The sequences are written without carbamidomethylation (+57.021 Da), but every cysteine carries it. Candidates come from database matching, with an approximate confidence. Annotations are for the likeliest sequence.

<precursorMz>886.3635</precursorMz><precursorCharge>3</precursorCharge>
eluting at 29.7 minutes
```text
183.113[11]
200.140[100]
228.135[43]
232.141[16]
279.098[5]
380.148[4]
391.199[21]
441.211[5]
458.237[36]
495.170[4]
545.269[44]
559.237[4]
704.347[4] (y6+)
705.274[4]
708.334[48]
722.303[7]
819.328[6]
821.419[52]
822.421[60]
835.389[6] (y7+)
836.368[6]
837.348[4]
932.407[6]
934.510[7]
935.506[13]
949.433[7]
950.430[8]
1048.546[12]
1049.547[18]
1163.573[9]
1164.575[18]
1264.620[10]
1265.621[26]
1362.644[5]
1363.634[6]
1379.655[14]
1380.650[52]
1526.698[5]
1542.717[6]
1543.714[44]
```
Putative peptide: ENDENKNVEEEDDDFMDAIEEK
Probability correct: 60%
Observed mass: 2656.069 Da
Apparently also in the isolation window: NLYDTDNIIYSPEGR, charge 2, m/z 885.42; its peaks: b2+ = 228.135 | y2+ = 232.141 | b3+ = 391.199 | y4+ = 458.237 | y5+ = 545.269 | y6+ = 708.334 | b6+ = 722.303 | y7+ = 821.419 | b8+ = 949.433 | y9+ = 1048.546 | y10+ = 1163.573 | y11+ = 1264.620 | y13+ = 1542.717

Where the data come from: Sample conditions: organism: Plasmodium falciparum; strain: NF54; extract: streptavidin pull-down of biotinylated proteins; method: nanoLC-MS/MS Orbitrap Exploris 480 DDA positive mode. Digestion of the proteins employed trypsin. The fragments were produced by HCD.